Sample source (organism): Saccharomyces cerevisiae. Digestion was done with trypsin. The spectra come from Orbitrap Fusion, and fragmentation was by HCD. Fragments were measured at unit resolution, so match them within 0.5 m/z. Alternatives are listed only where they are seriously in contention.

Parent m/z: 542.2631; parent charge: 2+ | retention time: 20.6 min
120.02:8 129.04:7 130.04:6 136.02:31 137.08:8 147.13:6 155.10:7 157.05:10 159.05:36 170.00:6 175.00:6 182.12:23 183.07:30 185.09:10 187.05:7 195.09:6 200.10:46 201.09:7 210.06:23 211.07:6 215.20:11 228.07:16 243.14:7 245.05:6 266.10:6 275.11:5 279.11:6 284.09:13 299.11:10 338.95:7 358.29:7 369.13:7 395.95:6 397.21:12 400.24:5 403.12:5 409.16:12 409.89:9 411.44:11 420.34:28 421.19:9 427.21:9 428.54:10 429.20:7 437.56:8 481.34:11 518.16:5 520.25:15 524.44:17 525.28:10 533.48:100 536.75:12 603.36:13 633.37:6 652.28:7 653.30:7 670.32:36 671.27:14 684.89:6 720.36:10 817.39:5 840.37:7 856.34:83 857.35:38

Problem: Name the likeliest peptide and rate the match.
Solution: QVWENQNR[Label:13C(6)15N(4)]
ID confidence: 99%

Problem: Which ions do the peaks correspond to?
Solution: 533.48 (precursor-H2O++) | 856.34 (y6) | 200.10 (a2) | 857.35 (y6 M+1) | 159.05 (imm W) | 670.32 (y5) | 210.06 (b2-H2O) | 228.07 (b2) | 671.27 (y5 M+1) | 409.16 (y3-H2O) | 397.21 (b3-NH3) | 185.09 (y1) | 299.11 (y2) | 427.21 (y3) | 652.28 (y5-H2O)

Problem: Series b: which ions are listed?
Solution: b2.

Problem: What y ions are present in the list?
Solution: y1, y2, y3, y5 and y6.

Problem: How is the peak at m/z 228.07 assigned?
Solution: That's b2 at m/z 228.07, in other words the first 2 residues (QV), charge 1+.